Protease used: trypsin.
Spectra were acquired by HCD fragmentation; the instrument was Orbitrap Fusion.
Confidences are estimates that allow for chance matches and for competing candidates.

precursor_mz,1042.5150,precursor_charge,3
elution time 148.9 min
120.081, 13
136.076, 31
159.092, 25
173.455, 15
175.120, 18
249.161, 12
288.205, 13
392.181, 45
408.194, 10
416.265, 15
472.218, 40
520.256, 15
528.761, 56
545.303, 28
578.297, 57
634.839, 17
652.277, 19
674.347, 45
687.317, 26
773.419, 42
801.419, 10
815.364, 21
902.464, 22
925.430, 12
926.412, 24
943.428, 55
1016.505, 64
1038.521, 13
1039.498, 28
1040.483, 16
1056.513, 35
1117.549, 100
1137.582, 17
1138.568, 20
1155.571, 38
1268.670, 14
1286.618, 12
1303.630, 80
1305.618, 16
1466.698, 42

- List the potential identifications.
  QPSC[+57.0215]TLQQLVLYDIYWTNEVEEQLR, 99%

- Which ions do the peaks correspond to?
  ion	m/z
immonium Y	136.076
immonium W	159.092
y1	175.120
y2	288.205
int(LYD)	392.181
y3	416.265
y4	545.303
y5	674.347
b6	687.317
y6	773.419
b7	815.364
y7	902.464
b8-18	925.430
b8-17	926.412
b8	943.428
y8	1016.505
b9-18	1038.521
b9-17	1039.498
b9	1056.513
y9	1117.549
b10-18	1137.582
b10-17	1138.568
b10	1155.571
b11	1268.670
y10-17	1286.618
y10	1303.630
y11	1466.698

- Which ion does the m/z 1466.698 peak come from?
  The peak at m/z 1466.698 is y11: the last 11 residues (YWTNEVEEQLR), charge 1+.

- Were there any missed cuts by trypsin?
  Zero missed sites.